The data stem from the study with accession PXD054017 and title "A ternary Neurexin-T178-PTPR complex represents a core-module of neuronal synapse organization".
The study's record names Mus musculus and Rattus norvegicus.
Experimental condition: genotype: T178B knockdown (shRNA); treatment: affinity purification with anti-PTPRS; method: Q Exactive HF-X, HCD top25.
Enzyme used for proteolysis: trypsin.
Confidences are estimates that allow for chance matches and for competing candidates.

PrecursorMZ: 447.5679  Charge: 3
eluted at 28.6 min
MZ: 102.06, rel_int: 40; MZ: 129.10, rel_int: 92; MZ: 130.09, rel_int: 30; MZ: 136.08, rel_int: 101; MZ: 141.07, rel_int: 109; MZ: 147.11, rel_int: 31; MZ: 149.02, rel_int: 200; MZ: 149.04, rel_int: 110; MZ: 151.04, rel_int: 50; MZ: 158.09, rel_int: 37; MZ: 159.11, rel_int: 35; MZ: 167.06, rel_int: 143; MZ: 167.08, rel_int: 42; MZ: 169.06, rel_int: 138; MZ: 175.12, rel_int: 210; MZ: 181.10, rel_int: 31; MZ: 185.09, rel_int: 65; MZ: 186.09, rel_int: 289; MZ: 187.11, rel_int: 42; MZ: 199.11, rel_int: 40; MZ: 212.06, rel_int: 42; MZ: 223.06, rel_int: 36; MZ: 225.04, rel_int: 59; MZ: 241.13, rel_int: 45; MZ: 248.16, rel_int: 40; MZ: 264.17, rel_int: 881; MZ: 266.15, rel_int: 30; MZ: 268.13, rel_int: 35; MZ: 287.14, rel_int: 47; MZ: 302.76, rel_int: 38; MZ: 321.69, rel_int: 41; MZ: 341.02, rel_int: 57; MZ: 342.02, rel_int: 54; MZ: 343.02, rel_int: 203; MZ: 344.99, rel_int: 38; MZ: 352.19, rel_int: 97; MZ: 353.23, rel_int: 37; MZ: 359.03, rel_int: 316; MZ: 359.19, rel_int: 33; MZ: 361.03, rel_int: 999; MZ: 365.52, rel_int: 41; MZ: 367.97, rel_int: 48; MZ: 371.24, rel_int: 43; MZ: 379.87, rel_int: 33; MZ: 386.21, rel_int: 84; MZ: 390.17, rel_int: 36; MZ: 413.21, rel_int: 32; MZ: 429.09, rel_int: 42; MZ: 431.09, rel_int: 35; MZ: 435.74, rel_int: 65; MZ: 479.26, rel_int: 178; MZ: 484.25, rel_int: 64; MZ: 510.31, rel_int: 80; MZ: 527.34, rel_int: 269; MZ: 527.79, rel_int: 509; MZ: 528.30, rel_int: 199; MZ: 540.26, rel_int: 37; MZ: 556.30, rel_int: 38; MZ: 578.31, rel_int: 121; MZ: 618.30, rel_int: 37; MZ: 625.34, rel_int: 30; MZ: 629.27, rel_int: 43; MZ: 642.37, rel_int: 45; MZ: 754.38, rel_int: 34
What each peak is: 102.06: imm E; 158.09: a2; 159.11: SV-CO internal; 167.08: PS-H2O internal; 169.06: b2-NH3; 175.12: y1; 181.10: TP-H2O internal; 185.09: PS internal; 186.09: b2; 187.11: SV internal; 199.11: TP internal; 264.17: y4++; 287.14: b3; 321.69: y5++; 352.19: y9+++; 353.23: PVR internal; 386.21: y6++; 435.74: y7++; 479.26: y8++; 510.31: y4-NH3; 527.34: y4; 527.79: y9++; 578.31: y10++; 625.34: y5-NH3; 642.37: y5; 754.38: y6-NH3
Candidates, best first:
1. ANTPSVEDPVRR - secure, 99%
Modified residues: none; Mass error: -1.9 ppm; Cleavages seen: 8 of 11; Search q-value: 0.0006; Stretches of unproven order: A1-N2, P9-R11